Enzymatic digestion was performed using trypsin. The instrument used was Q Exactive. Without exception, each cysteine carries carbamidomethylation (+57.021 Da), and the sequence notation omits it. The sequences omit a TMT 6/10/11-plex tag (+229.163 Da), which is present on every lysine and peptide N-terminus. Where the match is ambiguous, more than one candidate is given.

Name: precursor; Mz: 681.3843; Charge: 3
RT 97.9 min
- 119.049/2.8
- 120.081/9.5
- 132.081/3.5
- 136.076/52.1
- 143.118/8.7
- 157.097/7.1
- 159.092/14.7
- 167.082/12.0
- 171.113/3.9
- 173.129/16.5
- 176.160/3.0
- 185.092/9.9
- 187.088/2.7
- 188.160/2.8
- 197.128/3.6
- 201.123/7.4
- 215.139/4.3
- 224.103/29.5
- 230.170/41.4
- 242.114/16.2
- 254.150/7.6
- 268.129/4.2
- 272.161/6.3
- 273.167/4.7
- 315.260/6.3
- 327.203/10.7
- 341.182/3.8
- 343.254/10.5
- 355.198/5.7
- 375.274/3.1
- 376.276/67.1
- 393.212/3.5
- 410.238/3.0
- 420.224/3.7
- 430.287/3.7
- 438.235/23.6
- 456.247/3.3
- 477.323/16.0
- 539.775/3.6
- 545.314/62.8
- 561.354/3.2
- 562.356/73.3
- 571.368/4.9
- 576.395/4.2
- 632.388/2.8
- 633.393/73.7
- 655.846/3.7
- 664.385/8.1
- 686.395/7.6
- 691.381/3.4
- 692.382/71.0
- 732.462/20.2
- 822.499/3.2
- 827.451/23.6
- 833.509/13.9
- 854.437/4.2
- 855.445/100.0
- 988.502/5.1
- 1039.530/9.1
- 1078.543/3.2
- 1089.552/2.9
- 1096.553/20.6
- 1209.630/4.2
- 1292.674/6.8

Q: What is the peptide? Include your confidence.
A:
- ISDFYPSGLTVAWK - firm, 99%

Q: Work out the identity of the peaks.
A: imm. F (120.081), imm. Y (136.076), internal GL-28 (143.118), internal PS-28 (157.097), imm. W (159.092), internal PS-18 (167.082), internal GL (171.113), internal TV-28 (173.129), internal PS (185.092), internal LT-18 (197.128), internal TV (201.123), internal LT (215.139), internal PSG-18 (224.103), cleaved tag (230.170), internal PSG (242.114), internal GLT-18 (254.150), internal GLT (272.161), y2-17(2+) (273.167), a1 (315.260), b1 (343.254), internal PSGL (355.198), y1 (376.276), b2 (430.287), internal PSGLT (456.247), b3 (545.314), y2 (562.356), y3 (633.393), a4 (664.385), b4 (692.382), y4 (732.462), a5 (827.451), y5 (833.509), b5 (855.445), b7 (1039.530), b8-18 (1078.543), b8 (1096.553), b9 (1209.630), b10-18 (1292.674)

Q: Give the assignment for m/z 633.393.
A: The peak at m/z 633.393 is assigned to y3, which represents the last 3 residues (AWK), charge 1+.

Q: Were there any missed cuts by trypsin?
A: Zero.